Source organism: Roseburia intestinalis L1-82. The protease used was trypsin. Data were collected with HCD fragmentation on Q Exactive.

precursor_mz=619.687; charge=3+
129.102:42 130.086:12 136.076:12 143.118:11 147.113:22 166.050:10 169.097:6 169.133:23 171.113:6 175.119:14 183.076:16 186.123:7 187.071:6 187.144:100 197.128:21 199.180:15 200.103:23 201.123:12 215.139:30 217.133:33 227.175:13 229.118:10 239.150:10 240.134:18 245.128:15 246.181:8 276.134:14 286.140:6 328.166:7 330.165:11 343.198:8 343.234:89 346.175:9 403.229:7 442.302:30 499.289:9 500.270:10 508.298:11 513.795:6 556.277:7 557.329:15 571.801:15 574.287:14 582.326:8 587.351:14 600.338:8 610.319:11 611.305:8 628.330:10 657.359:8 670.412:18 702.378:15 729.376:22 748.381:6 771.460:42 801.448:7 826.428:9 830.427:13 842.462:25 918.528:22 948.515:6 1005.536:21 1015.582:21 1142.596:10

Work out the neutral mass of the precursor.
Applying (m/z − 1.00728) × 3 yields 1856.039 Da.

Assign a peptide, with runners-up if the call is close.
1. TIQKEELPFTLDVPVK: near certain

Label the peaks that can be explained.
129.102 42 y1-H2O
130.086 12 y1-NH3
136.076 12 unknown
143.118 11 unknown
147.113 22 y1
166.050 10 unknown
169.097 6 unknown
169.133 23 unknown
171.113 6 unknown
175.119 14 unknown
183.076 16 unknown
186.123 7 unknown
187.071 6 unknown
187.144 100 a2
197.128 21 b2-H2O
199.180 15 unknown
200.103 23 unknown
201.123 12 int. LD-CO
215.139 30 b2
217.133 33 int. PF-CO
227.175 13 unknown
229.118 10 int. LD
239.150 10 unknown
240.134 18 unknown
245.128 15 int. PF
246.181 8 y2
276.134 14 unknown
286.140 6 unknown
328.166 7 int. PFT-H2O
330.165 11 int. TLD
343.198 8 b3
343.234 89 y3
346.175 9 int. PFT
403.229 7 unknown
442.302 30 y4
499.289 9 y9-H2O^2
500.270 10 int. KEEL
508.298 11 y9^2
513.795 6 unknown
556.277 7 unknown
557.329 15 y5
571.801 15 unknown
574.287 14 int. PFTLD
582.326 8 b5-H2O
587.351 14 unknown
600.338 8 b5
610.319 11 unknown
611.305 8 unknown
628.330 10 unknown
657.359 8 unknown
670.412 18 y6
702.378 15 unknown
729.376 22 b6
748.381 6 unknown
771.460 42 y7
801.448 7 unknown
826.428 9 unknown
830.427 13 unknown
842.462 25 b7
918.528 22 y8
948.515 6 unknown
1005.536 21 unknown
1015.582 21 y9
1142.596 10 unknown

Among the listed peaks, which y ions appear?
y1, y2, y3, y4, y5, y6, y7, y8 and y9.

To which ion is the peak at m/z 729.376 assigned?
m/z: 729.376 | Ion: b6 | Description: the first 6 residues (TIQKEE), charge 1+